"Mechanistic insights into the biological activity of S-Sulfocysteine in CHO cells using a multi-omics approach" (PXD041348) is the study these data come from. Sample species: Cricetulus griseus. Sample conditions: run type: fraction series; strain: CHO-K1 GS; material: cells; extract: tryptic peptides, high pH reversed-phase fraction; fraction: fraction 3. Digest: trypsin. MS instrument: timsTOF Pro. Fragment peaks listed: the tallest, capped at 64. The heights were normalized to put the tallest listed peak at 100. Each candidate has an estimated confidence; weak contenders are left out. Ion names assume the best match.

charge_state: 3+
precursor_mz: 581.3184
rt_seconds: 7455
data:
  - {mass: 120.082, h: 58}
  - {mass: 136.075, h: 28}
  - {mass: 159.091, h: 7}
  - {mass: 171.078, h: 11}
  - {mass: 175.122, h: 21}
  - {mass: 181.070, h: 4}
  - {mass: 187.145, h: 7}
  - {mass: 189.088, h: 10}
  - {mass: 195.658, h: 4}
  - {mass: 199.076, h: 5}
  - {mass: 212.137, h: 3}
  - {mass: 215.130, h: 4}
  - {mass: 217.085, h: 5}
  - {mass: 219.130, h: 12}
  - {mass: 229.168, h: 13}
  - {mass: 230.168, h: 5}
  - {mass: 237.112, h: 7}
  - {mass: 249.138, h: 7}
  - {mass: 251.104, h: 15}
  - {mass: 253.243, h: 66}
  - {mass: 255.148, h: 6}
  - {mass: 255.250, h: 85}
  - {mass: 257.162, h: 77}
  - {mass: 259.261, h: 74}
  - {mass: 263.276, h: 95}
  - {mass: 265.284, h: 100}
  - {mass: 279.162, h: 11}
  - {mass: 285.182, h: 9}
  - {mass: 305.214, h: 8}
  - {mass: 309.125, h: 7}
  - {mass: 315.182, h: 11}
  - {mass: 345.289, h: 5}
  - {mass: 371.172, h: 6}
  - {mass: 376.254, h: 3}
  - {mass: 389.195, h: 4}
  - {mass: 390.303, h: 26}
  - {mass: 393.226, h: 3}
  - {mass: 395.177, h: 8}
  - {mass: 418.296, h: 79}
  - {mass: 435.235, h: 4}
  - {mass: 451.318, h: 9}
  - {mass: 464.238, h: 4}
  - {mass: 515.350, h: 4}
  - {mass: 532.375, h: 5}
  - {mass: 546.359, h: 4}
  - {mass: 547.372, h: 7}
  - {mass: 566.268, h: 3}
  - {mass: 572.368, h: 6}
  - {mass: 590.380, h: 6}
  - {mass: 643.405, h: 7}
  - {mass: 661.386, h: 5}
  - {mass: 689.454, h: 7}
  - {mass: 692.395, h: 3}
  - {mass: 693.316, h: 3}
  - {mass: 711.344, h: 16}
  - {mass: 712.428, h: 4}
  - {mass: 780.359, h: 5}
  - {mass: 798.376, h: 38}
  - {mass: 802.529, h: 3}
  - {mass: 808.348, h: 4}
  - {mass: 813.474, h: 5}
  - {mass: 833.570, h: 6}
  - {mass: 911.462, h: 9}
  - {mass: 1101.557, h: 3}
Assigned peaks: b1 418.296, imm F 120.082, y6 798.376, imm Y 136.075, a1 390.303, y1 175.122, y5 711.344, y7 911.462, whole tag 305.214, b3 643.405, y2-17 255.148, y6-18 780.359, b5-18 813.474, b4-18 712.428, y3 435.235, b2 515.350
Possible identities: {"(+304.21)-IPQSTLSEFYPR": "99%"}
PTMs: a TMTpro tag on the N-terminus
Molecular formula: C74[13C]7H125N17[15N]2O23
Precursor mass error: -2.2 ppm
Matched intensity: 29%
Bond coverage: 8 of 11
Order not fixed by the main ion series: S4-T5, E8-F9, Y10-P11